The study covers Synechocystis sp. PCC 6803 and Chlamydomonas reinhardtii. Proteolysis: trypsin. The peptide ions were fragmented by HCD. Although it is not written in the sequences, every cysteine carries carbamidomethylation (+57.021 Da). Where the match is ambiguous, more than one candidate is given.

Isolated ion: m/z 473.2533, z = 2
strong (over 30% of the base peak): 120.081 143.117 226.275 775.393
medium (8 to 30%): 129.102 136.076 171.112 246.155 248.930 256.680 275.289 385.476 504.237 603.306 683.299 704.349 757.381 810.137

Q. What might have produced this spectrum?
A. GIATVEEAR, probability 99%

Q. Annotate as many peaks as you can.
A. a2+ (143.12); b2+ (171.11); y2+ (246.16); y4+ (504.24); y5+ (603.31); y6+ (704.35); y7-H2O+ (757.38); y7+ (775.39)